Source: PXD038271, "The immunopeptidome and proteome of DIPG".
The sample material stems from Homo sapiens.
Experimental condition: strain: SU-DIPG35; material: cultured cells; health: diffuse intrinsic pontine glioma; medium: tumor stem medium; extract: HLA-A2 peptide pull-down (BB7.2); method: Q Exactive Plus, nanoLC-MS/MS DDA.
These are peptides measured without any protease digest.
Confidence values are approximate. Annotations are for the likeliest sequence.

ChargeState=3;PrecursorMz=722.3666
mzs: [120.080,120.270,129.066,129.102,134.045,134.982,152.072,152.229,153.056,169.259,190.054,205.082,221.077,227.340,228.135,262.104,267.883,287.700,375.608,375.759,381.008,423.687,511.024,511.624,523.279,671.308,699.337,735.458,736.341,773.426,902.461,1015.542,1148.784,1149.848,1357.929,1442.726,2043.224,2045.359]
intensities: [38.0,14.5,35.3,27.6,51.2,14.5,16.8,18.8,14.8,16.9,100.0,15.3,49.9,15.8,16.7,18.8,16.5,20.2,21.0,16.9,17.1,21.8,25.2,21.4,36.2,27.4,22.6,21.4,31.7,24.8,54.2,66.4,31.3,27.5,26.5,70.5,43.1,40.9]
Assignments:
m/z 134.045: y1
m/z 205.082: y2
m/z 262.104: y3
m/z 902.461: y8
m/z 1015.542: y9
m/z 120.080: b2-H2O++
m/z 699.337: b7-NH3
m/z 423.687: b8-NH3++
Candidate: QKTGTAEM(ox)SSILEERILGAD, 90%
Formula: C89H153N25O35S
Monoisotopic mass: 2164.0682 Da
Mass error: +4.5 ppm
Matched intensity: 25%
Protein match: ATP synthase F(1) complex subunit alpha, mitochondrial (ATP5F1A, P25705)
Location: 44-63